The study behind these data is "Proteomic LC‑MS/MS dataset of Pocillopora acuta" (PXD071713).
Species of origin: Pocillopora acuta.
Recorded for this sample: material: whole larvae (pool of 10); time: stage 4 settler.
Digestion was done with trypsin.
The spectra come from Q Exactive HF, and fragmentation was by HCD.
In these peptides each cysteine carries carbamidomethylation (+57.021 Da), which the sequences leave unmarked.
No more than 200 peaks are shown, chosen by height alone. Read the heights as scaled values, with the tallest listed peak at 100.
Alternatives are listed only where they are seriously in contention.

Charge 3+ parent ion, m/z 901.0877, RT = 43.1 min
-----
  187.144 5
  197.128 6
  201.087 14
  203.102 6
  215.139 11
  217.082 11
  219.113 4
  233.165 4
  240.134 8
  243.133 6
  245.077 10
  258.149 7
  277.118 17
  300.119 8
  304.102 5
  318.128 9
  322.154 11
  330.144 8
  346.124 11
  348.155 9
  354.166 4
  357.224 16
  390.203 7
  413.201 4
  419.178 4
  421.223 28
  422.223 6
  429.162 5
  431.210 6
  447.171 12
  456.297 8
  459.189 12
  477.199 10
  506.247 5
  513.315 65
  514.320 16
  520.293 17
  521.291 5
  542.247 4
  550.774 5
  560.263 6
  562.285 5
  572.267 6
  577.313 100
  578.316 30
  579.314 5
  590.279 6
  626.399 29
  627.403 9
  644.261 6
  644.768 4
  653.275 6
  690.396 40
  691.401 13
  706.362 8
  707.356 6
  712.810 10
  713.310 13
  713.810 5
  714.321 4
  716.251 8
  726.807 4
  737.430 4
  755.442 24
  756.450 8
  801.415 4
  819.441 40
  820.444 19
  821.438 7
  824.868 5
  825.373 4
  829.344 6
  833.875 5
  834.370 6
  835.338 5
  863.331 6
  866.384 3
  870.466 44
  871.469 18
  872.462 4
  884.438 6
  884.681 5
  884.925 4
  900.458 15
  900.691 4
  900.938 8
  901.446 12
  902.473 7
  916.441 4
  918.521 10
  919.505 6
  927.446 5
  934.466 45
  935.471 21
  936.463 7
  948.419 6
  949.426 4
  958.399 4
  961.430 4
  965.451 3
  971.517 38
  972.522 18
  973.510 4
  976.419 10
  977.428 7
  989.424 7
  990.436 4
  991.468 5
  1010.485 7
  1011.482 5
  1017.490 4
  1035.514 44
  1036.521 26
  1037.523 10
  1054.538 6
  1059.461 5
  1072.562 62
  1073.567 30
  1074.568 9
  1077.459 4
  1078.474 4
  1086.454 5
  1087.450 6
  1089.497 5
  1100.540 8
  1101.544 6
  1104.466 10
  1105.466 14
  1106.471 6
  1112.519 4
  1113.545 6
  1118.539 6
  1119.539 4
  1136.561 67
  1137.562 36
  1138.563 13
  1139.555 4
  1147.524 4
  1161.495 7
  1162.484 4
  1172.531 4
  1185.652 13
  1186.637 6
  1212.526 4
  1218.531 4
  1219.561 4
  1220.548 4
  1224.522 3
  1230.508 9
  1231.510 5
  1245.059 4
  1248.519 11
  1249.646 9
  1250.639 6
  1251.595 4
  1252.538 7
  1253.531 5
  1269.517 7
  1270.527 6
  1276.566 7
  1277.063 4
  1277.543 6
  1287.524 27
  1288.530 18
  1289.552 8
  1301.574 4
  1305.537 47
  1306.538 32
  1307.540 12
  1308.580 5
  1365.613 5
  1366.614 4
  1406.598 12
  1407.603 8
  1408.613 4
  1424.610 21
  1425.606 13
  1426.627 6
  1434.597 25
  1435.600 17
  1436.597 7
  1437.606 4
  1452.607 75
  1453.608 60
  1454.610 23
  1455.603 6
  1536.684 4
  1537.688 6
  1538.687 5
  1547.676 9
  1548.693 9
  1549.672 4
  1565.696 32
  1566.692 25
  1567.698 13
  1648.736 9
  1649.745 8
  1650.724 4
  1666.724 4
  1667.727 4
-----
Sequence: EAFELFDHDGSGFITTDEIGVVM(+15.99)R
Match probability: 99%
Next best: none
Formula: C119H177N29O41S
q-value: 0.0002
Measured neutral mass: 2700.241 Da
Annotated peaks:
322.154: y2 +M(+15.99)R
421.223: y3 +V
520.293: y4 +V
577.313: y5 +G
690.396: y6 +I
819.441: y7 +E
934.466: y8 +D
1035.514: y9 +T
1136.561: y10 +T
1249.646: y11 +I
201.087: b2 +EA
348.155: b3 +F
477.199: b4 +E
590.279: b5 +L
1104.466: b9
1161.495: b10 +G
1248.519: b11 +S
1305.537: b12 +G
653.275: b12^2+
1452.607: b13 +F
726.807: b13^2+
1565.696: b14 +I
1666.724: b15 +T
833.875: b15^2+
357.224: y3-CH4SO
513.315: y5-CH4SO
626.399: y6-CH4SO
755.442: y7-CH4SO
870.466: y8-CH4SO
971.517: y9-CH4SO
1072.562: y10-CH4SO
1185.652: y11-CH4SO
330.144: b3-H2O
459.189: b4-H2O
572.267: b5-H2O
834.370: b7-H2O
1086.454: b9-H2O
1230.508: b11-H2O
1287.524: b12-H2O
644.261: b12-H2O^2+
1434.597: b13-H2O
1547.676: b14-H2O
1648.736: b15-H2O
824.868: b15-H2O^2+
562.285: a5
1277.543: a12
1424.610: a13
1537.688: a14
187.144: IT-CO internal
197.128: IT-H2O internal
203.102: TT internal
215.139: IT internal
217.082: TD internal
219.113: AF internal
243.133: EL internal
245.077: DE internal
277.118: FE internal
300.119: TTD-H2O internal
318.128: TTD internal
346.124: TDE internal
390.203: FEL internal
431.210: ITTD internal
447.171: TTDE internal
422.223: y3 isotope
514.320: y5-CH4SO isotope
578.316: y5 isotope
579.314: y5 2nd isotope
627.403: y6-CH4SO isotope
644.768: b12-H2O^2+ isotope
691.401: y6 isotope
756.450: y7-CH4SO isotope
820.444: y7 isotope
825.373: b15-H2O^2+ isotope
871.469: y8-CH4SO isotope
935.471: y8 isotope
972.522: y9-CH4SO isotope
1036.521: y9 isotope
1037.523: y9 2nd isotope
1073.567: y10-CH4SO isotope
1074.568: y10-CH4SO 2nd isotope
1137.562: y10 isotope
1138.563: y10 2nd isotope
1231.510: b11-H2O isotope
1250.639: y11 isotope
1288.530: b12-H2O isotope
1306.538: b12 isotope
1307.540: b12 2nd isotope
1425.606: a13 isotope
1435.600: b13-H2O isotope
1436.597: b13-H2O 2nd isotope
1437.606: b13-H2O 3rd isotope
1453.608: b13 isotope
1454.610: b13 2nd isotope
1455.603: b13 3rd isotope
1538.687: a14 isotope
1566.692: b14 isotope
1567.698: b14 2nd isotope
1649.745: b15-H2O isotope
1667.727: b15 isotope